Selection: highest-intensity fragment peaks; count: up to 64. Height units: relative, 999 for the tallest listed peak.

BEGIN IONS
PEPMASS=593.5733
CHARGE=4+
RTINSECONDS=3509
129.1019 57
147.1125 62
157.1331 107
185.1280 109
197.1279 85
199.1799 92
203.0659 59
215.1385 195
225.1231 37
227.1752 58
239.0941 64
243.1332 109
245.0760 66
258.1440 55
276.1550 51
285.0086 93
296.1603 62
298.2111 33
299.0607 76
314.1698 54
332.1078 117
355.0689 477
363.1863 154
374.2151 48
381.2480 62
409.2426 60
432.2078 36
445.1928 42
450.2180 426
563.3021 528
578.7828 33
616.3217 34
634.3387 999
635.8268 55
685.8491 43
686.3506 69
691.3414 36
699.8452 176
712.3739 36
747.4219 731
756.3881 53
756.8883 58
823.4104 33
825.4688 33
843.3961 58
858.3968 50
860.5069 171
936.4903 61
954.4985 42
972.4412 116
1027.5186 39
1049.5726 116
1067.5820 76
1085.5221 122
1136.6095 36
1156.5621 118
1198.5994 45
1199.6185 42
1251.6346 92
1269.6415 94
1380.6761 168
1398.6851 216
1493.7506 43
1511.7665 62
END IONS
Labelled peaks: y1 +K at 147.1125 | y2 +E at 276.1550 | y3 +S at 363.1863 | y4 +S at 450.2180 | y5 +L at 563.3021 | y6 +A at 634.3387 | y7 +L at 747.4219 | y7++ at 374.2151 | y8 +L at 860.5069 | b2 +EL at 243.1332 | b3 +A at 314.1698 | b8 at 954.4985 | b9 +L at 1067.5820 | b11 +SD at 1269.6415 | b12 +E at 1398.6851 | b12++ at 699.8452 | b13 +L at 1511.7665 | b13++ at 756.3881 | y1-H2O at 129.1019 | y2-H2O at 258.1440 | y4-H2O at 432.2078 | y6-H2O at 616.3217 | b2-H2O at 225.1231 | b3-H2O at 296.1603 | b4-H2O at 409.2426 | b6-H2O at 686.3506 | b7-H2O at 823.4104 | b8-H2O at 936.4903 | b9-H2O at 1049.5726 | b10-H2O at 1136.6095 | b11-H2O at 1251.6346 | b12-H2O at 1380.6761 | b13-H2O at 1493.7506 | a2 at 215.1385 | internal LA-CO at 157.1331 | internal LA at 185.1280 | internal LL-CO at 199.1799 | internal SD at 203.0659 | internal LL at 227.1752 | internal DE at 245.0760 | internal LAL at 298.2111 | internal SDE at 332.1078 | internal LSDE at 445.1928 | b13++ M+1 at 756.8883
Proposed sequence: ELALNYHLLSDELLLALSSEK
Probability: 99%
Calculated mass: 2370.2682 Da; Error: -1.7 ppm; Explained intensity: 78%; Backbone bonds with an ion: 14 of 20; Protein match: F-box/LRR-repeat protein 3 (FBXL3, Q9UKT7); Organism: Homo sapiens; Order not shown by the fragments: E1-L2, L4-L8, S10-D11

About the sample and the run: Source organism: Homo sapiens. Cleavage enzyme: trypsin. For these spectra the fragmentation method was HCD.